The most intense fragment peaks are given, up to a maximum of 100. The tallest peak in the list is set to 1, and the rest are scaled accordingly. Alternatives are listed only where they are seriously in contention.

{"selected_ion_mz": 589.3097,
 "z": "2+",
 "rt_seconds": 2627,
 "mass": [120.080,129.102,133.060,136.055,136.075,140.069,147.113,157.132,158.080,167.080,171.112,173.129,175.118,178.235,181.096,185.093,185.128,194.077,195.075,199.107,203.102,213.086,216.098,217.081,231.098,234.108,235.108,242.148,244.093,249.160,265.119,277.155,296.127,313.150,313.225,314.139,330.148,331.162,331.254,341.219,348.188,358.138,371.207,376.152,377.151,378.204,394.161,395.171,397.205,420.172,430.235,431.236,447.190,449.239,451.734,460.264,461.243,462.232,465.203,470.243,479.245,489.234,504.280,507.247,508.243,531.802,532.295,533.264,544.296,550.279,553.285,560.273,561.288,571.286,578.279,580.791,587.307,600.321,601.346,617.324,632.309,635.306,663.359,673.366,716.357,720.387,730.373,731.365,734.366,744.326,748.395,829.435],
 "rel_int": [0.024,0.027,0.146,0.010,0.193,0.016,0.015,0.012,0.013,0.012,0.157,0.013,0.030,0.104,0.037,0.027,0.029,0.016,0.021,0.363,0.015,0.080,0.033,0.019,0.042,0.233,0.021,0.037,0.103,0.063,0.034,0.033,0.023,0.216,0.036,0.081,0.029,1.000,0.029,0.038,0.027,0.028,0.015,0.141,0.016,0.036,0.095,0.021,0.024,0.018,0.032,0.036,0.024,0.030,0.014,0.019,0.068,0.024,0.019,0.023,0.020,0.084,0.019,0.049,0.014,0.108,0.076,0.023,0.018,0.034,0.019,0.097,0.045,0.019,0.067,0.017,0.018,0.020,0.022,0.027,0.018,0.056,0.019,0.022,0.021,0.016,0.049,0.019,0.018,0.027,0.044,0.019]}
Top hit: ETYIALGVPTN 99%
Modifications: none
Molecular formula: C53H84N12O18
Share of listed intensity explained: 68%
Bonds covered: 8 of 10
Measured neutral mass: 1176.605 Da
Cleavage: one end was not made by the enzyme
Peak identities: y3 = 331.16, internal-PT = 199.11, y2 = 234.11, y3-H2O = 313.15, imm Y = 136.08, internal-LG = 171.11, y1 = 133.06, b3-H2O = 376.15, b5-H2O = 560.27, b3 = 394.16, b4-H2O = 489.23, y3-NH3 = 314.14, b2-H2O = 213.09, b5 = 578.28, internal-YI-CO = 249.16, b4 = 507.25, b7-H2O = 730.37, b7 = 748.40, b2 = 231.10, internal-ALGV = 341.22, internal-PT-H2O = 181.10, internal-TYI = 378.20, internal-TY = 265.12, internal-YI = 277.16, y2-H2O = 216.10, y4 = 430.24, internal-TYIA = 449.24, internal-IA = 185.13, b6-H2O = 673.37, b8-H2O = 829.44, y2-NH3 = 217.08, p-NH3++ = 580.79, a2 = 203.10, internal-IA-CO = 157.13

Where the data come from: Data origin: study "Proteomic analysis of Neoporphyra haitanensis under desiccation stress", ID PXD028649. Sample from Pyropia haitanensis. Freeze-dried thalli lysed in SDT buffer, acetone-precipitated, trypsin-digested, desalted; peptides fractionated and analysed by nano-LC (Easy-nLC 1200, PepMap C18) MS/MS on an Orbitrap Fusion Lumos; label-free quantification. Cleavage enzyme: trypsin. The fragmentation method was HCD, and the measurements were made on Orbitrap Fusion Lumos.